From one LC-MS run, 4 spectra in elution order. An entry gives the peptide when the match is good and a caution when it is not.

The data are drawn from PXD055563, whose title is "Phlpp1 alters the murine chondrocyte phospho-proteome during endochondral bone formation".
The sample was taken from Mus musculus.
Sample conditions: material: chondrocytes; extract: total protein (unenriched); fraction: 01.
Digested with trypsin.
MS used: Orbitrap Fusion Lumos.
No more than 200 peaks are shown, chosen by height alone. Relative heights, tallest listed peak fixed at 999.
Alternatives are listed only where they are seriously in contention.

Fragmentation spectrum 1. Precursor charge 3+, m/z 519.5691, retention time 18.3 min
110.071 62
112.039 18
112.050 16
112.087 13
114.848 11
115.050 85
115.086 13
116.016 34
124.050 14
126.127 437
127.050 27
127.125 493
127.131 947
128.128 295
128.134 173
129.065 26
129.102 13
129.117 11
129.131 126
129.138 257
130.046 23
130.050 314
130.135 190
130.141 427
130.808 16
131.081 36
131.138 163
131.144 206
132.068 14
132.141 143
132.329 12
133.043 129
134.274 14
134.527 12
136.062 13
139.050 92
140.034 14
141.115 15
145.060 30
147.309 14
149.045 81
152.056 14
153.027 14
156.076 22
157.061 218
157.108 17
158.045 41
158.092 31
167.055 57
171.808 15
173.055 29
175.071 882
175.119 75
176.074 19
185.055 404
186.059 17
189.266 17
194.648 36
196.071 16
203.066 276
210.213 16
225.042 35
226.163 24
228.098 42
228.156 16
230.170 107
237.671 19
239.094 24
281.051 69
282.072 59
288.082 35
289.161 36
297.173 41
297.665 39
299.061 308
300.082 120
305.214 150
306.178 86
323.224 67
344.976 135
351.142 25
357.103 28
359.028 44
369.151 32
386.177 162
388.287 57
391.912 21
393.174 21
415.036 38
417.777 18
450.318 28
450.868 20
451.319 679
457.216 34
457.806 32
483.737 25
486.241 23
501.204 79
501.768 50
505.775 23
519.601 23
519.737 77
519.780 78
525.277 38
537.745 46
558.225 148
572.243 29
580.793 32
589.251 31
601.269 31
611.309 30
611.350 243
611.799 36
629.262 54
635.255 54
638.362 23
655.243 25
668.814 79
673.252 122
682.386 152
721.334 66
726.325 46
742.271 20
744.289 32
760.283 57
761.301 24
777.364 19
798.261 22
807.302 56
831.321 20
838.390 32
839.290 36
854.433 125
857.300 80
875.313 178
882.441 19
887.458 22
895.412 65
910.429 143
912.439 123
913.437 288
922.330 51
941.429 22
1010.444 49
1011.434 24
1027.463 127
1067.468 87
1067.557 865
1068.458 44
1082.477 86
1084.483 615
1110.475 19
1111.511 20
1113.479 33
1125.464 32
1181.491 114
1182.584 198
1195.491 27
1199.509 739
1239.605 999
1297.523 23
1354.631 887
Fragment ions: [(1239.605, "y9"), (127.131, "tag reporter"), (1354.631, "y10"), (175.071, "a2"), (1067.557, "y7"), (451.319, "y1"), (127.125, "tag reporter"), (126.127, "tag reporter"), (130.141, "tag reporter"), (185.055, "b2-H2O"), (128.128, "tag reporter"), (203.066, "b2"), (129.138, "tag reporter"), (611.350, "y2"), (131.144, "tag reporter"), (1182.584, "y8"), (130.135, "tag reporter"), (875.313, "b9"), (128.134, "tag reporter"), (131.138, "tag reporter"), (386.177, "int GDGR"), (682.386, "y3"), (305.214, "tag ion"), (132.141, "tag reporter"), (133.043, "C(cam) immonium"), (129.131, "tag reporter"), (854.433, "y5"), (300.082, "b3-H2O"), (306.178, "y2^2"), (857.300, "b9-H2O"), (668.814, "y10-H2O^2"), (721.334, "y11^2"), (760.283, "b8"), (297.665, "y2-NH3^2"), (525.277, "y7-H2O^2"), (611.799, "y9-NH3^2"), (288.082, "int DGD"), (145.060, "int DG-CO"), (173.055, "int DG"), (357.103, "b4-H2O"), (226.163, "y1^2"), (505.775, "y6^2"), (742.271, "b8-H2O"), (176.074, "a2 13C"), (186.059, "b2-H2O 13C"), (112.087, "R-NH3 immonium")]
Proposed peptide: DSDGDGRGDAC(+57.02)K(+304.21), very high
Modified residues: carbamidomethylation on C11 and a TMTpro tag on K12; Matched intensity: 61%; Bond coverage: 11 of 11; Species: Mus musculus; Measured neutral mass: 1555.685 Da

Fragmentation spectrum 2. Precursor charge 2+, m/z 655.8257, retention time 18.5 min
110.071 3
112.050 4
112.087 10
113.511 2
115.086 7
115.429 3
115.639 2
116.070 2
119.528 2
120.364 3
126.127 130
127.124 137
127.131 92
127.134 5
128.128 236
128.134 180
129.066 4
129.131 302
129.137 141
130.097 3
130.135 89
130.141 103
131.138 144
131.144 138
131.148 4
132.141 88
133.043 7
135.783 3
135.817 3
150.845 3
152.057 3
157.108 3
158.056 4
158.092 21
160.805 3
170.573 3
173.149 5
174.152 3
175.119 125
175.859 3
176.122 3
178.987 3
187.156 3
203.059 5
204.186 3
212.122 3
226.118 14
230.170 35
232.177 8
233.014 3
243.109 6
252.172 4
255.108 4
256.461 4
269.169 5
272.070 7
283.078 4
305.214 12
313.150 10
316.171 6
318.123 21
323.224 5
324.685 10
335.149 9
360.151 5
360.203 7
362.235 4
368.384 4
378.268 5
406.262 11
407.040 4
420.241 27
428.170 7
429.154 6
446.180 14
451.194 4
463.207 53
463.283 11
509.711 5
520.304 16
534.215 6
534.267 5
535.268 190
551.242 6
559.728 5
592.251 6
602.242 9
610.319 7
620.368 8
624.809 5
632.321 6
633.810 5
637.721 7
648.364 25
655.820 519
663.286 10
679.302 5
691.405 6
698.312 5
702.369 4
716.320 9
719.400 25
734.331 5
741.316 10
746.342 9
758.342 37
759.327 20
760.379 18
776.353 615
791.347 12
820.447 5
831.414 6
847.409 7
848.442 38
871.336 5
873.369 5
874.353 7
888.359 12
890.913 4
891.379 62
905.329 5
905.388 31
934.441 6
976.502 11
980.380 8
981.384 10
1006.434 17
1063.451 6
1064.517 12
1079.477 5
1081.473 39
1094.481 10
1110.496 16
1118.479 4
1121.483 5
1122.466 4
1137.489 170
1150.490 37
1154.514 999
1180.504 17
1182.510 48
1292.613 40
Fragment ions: [(655.820, "precursor^2"), (129.131, "tag reporter"), (128.128, "tag reporter"), (128.134, "tag reporter"), (131.138, "tag reporter"), (129.137, "tag reporter"), (131.144, "tag reporter"), (127.124, "tag reporter"), (126.127, "tag reporter"), (175.119, "y1"), (130.141, "tag reporter"), (127.131, "tag reporter"), (130.135, "tag reporter"), (132.141, "tag reporter"), (463.207, "y3"), (848.442, "b5"), (905.388, "y7"), (648.364, "b3"), (719.400, "b4"), (158.092, "y1-NH3"), (318.123, "y2-NH3"), (520.304, "b2"), (446.180, "y3-NH3"), (791.347, "y6"), (305.214, "tag ion"), (888.359, "y7-NH3"), (406.262, "b1"), (976.502, "b6"), (663.286, "y5"), (112.087, "R-NH3 immonium"), (335.149, "y2"), (620.368, "a3"), (133.043, "C(cam) immonium"), (691.405, "a4"), (831.414, "b5-NH3"), (592.251, "y4"), (820.447, "a5"), (127.134, "tag reporter"), (378.268, "a1"), (131.148, "tag reporter"), (702.369, "b4-NH3"), (157.108, "y1-H2O"), (176.122, "y1 13C")]
Proposed peptide: (+304.21)-TNQAEQC(+57.02)R, high
Modified residues: a TMTpro tag on the N-terminus and carbamidomethylation on C7; Matched intensity: 50%; Bond coverage: 7 of 7; Species: Mus musculus; Measured neutral mass: 1309.637 Da

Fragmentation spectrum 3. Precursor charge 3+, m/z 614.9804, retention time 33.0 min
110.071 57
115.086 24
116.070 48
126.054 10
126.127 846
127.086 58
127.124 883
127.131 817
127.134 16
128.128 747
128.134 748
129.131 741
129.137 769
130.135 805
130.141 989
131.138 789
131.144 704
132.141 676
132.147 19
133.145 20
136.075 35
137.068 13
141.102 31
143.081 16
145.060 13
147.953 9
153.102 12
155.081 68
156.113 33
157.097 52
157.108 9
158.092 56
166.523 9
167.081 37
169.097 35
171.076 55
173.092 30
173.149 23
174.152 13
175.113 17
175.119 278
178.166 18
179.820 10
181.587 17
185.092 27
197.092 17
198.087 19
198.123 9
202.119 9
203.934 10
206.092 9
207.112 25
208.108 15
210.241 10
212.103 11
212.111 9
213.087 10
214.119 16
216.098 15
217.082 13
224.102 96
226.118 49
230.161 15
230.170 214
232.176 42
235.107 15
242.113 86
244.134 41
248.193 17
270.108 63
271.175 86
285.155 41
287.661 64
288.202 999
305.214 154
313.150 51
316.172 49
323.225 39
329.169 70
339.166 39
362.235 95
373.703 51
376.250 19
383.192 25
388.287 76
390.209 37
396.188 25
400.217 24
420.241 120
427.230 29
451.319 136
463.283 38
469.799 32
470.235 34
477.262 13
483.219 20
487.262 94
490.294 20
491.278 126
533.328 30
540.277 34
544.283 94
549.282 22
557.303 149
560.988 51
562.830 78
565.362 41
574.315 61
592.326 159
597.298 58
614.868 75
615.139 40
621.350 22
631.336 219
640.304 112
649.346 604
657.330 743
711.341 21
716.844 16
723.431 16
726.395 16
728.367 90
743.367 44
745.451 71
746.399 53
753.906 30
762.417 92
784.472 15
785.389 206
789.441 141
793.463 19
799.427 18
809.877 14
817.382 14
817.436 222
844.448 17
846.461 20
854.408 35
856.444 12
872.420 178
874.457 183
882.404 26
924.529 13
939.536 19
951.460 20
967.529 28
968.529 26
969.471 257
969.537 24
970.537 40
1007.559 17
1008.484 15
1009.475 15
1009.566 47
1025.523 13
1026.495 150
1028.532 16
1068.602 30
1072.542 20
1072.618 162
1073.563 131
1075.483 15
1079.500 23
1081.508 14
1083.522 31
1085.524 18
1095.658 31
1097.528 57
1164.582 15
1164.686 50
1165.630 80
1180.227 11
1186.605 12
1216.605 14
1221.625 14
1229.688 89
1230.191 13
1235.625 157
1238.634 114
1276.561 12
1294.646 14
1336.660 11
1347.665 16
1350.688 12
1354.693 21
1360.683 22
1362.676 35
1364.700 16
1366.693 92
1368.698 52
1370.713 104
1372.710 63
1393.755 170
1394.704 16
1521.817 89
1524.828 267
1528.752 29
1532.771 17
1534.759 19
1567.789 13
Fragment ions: [(130.141, "tag reporter"), (127.124, "tag reporter"), (126.127, "tag reporter"), (127.131, "tag reporter"), (130.135, "tag reporter"), (131.138, "tag reporter"), (129.137, "tag reporter"), (128.134, "tag reporter"), (128.128, "tag reporter"), (657.330, "y7"), (129.131, "tag reporter"), (131.144, "tag reporter"), (132.141, "tag reporter"), (649.346, "b4"), (175.119, "y1"), (969.471, "y11"), (817.436, "b6"), (631.336, "b4-H2O"), (785.389, "y9"), (874.457, "b7"), (872.420, "y10"), (592.326, "b3"), (305.214, "tag ion"), (1026.495, "y12"), (789.441, "a6"), (491.278, "b2"), (640.304, "y7-NH3"), (224.102, "int GPS-H2O"), (362.235, "b1"), (544.283, "y6"), (487.262, "y5"), (728.367, "y8"), (242.113, "int GPS"), (329.169, "y7^2"), (155.081, "int GP"), (574.315, "b3-H2O"), (127.086, "int GP-CO"), (1097.528, "y13"), (158.092, "y1-NH3"), (171.076, "int P(+15.99)G"), (746.399, "b5"), (157.097, "int PS-CO"), (313.150, "int AGPS"), (226.118, "int GPA"), (244.134, "y5^2"), (463.283, "a2"), (167.081, "int PS-H2O"), (854.408, "y10-H2O"), (169.097, "int PA"), (470.235, "y5-NH3"), (141.102, "int PA-CO"), (185.092, "int PS"), (621.350, "a4"), (711.341, "y8-NH3"), (951.460, "y11-H2O"), (133.145, "tag reporter"), (846.461, "a7"), (483.219, "int PSGAP(+15.99)G"), (132.147, "tag reporter"), (198.087, "int SGA-H2O"), (799.427, "b6-H2O"), (143.081, "int P(+15.99)G-CO"), (127.134, "tag reporter"), (1009.475, "y12-NH3"), (1008.484, "y12-H2O"), (216.098, "int SGA"), (145.060, "int SG"), (856.444, "b7-H2O"), (1186.605, "b11"), (157.108, "y1-H2O")]
Proposed peptide: (+304.21)-GETGPAGPSGAP(+15.99)GP(+15.99)AGAR, moderate
Measured neutral mass: 1841.919 Da

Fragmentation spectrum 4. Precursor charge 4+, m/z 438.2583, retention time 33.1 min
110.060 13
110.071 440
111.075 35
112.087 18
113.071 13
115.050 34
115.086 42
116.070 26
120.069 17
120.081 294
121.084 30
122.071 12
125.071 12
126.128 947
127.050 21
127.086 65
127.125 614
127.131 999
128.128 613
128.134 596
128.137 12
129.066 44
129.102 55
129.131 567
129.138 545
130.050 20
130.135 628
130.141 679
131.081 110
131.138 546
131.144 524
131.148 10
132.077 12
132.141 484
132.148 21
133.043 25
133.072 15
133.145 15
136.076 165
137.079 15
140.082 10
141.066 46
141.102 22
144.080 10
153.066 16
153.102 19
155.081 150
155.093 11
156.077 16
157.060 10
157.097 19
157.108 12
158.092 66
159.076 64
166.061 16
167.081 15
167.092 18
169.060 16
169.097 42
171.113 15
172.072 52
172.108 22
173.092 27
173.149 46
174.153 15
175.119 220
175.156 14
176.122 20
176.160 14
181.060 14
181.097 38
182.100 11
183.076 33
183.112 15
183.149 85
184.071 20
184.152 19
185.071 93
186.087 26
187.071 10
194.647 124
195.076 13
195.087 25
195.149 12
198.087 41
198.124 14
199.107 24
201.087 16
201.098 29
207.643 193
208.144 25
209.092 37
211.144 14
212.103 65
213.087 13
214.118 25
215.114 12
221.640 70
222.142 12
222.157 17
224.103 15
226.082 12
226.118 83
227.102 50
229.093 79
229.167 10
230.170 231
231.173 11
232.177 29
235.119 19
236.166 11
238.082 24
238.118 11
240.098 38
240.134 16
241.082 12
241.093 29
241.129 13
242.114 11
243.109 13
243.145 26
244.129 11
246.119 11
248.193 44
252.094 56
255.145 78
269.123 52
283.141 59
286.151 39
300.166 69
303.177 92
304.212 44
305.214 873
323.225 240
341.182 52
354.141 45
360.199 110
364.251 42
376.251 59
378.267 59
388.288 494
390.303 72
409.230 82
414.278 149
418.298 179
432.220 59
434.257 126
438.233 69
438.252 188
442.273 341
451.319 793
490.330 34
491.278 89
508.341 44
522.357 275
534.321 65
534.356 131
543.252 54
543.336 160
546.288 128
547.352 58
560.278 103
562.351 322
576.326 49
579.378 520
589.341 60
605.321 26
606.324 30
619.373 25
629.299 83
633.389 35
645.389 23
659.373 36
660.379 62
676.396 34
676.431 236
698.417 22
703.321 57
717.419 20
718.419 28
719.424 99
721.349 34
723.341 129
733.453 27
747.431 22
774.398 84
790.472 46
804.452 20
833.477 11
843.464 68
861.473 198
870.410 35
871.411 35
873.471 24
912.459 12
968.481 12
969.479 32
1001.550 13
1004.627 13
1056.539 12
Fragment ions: [(127.131, "tag reporter"), (126.128, "tag reporter"), (305.214, "tag ion"), (451.319, "y1"), (130.141, "tag reporter"), (130.135, "tag reporter"), (127.125, "tag reporter"), (128.128, "tag reporter"), (128.134, "tag reporter"), (129.131, "tag reporter"), (131.138, "tag reporter"), (129.138, "tag reporter"), (131.144, "tag reporter"), (579.378, "y3"), (132.141, "tag reporter"), (562.351, "b2"), (522.357, "y2"), (676.431, "y4"), (861.473, "b7"), (534.356, "a2"), (226.118, "int PGA"), (229.093, "int GGGG"), (843.464, "b7-H2O"), (212.103, "int GGP"), (283.141, "int GPGA"), (269.123, "int GGPG"), (172.072, "int GGG"), (790.472, "y6"), (633.389, "b3"), (606.324, "b12-NH3^2"), (733.453, "y5"), (186.087, "int AGG"), (214.118, "int GGV"), (747.431, "b5"), (132.148, "tag reporter"), (804.452, "b6"), (133.145, "tag reporter"), (243.109, "int AGGG"), (128.137, "tag reporter"), (833.477, "a7"), (131.148, "tag reporter")]
Proposed peptide: K(+304.21)EAGGGGVGGPGAK(+304.21), high
Modified residues: a TMTpro tag on K1 and a TMTpro tag on K14; Matched intensity: 58%; Bond coverage: 11 of 13; Species: Mus musculus; Measured neutral mass: 1749.004 Da